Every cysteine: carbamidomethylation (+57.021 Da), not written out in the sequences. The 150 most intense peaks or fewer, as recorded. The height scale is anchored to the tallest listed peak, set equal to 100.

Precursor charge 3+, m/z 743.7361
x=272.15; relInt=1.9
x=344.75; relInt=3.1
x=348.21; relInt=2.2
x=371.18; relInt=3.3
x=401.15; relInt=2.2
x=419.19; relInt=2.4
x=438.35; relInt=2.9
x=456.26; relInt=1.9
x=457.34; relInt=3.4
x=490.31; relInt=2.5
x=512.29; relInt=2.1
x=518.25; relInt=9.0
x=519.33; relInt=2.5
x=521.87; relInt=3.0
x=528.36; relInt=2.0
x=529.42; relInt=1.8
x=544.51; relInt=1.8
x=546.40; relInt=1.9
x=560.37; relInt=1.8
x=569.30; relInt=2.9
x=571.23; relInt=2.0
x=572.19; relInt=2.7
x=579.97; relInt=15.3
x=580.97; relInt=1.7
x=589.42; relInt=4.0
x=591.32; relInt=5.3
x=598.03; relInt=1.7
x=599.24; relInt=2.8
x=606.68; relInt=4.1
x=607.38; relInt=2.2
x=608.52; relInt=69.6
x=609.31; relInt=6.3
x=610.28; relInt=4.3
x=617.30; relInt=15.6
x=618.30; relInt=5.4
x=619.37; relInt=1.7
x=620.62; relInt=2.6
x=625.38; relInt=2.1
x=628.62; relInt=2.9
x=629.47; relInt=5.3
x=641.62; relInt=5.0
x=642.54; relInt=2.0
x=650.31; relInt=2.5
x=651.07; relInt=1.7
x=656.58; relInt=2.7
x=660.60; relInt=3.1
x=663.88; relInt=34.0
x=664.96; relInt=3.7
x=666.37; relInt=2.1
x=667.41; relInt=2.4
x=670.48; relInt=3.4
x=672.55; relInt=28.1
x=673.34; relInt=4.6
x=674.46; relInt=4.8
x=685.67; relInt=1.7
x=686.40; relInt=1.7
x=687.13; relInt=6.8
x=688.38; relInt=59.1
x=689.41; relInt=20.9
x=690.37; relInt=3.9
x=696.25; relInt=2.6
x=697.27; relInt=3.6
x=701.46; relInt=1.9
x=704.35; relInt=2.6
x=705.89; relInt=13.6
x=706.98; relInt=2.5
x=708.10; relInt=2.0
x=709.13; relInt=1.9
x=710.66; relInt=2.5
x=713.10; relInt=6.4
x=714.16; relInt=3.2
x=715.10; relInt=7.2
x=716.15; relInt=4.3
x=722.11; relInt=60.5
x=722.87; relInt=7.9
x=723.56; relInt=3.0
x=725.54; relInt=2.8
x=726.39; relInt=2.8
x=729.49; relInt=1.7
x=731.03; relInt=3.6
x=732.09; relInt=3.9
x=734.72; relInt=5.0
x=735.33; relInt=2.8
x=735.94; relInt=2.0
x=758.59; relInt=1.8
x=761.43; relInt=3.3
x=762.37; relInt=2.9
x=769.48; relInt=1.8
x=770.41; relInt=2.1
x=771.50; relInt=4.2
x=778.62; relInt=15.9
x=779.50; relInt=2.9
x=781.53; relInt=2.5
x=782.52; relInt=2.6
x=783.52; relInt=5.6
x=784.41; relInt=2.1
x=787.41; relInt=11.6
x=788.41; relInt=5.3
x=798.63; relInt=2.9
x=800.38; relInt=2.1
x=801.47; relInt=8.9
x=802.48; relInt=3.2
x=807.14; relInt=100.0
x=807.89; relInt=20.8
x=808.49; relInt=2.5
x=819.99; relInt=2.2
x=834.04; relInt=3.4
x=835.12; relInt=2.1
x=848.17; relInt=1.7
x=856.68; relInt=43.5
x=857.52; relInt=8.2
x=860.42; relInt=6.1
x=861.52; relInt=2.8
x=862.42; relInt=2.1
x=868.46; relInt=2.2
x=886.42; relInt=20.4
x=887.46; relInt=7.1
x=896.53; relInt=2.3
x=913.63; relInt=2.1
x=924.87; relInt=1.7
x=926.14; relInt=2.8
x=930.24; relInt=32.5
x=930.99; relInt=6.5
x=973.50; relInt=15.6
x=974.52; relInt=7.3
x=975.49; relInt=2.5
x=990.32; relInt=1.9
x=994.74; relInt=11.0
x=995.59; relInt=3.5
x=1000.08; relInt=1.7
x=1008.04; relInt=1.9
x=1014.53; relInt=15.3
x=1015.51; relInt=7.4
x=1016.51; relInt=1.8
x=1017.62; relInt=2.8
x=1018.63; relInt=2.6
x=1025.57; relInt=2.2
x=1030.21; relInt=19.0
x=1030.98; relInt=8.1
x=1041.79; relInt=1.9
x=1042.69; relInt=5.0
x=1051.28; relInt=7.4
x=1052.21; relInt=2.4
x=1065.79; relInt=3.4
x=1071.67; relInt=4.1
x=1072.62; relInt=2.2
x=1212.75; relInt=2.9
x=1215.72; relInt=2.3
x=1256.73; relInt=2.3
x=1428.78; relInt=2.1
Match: VAAEFVGLVQGPNAEHPGAPLR
Confidence in the match: 0.99
Alternatives: none close
Mods: none | Calculated mass: 2228.1702 Da | Explained intensity: 48% | Backbone bonds with an ion: 10 of 21 | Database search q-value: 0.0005 | Organism: Mycobacterium tuberculosis | Measured neutral mass: 2228.186 Da | Residues whose order the peaks leave open: V1-A2, P12-R22
Labelled peaks: 371.18 -> b4+, 518.25 -> b5+, 519.33 -> b5+ iso1, 579.97 -> y11++, 608.52 -> y12++, 617.30 -> b6+, 618.30 -> b6+ iso1, 672.55 -> y13++, 722.11 -> y14++, 778.62 -> y15++, 787.41 -> b8+, 788.41 -> b8+ iso1, 801.47 -> b16-H2O++, 807.14 -> y16++, 856.68 -> y17++, 868.46 -> b9-H2O+, 886.42 -> b9+, 930.24 -> y18++, 994.74 -> y19++, 1014.53 -> b10+, 1015.51 -> b10+ iso1, 1030.21 -> y20++

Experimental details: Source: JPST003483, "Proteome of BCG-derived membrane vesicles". Material from Mycobacterium tuberculosis variant bovis BCG was analysed. Sample details: strain: BCG; material: membrane vesicles; extract: SDS-PAGE in-gel tryptic digest. The digestion used trypsin. Measurements were performed with LTQ Orbitrap Velos Pro as the instrument. Fragment tolerance: 0.5 m/z.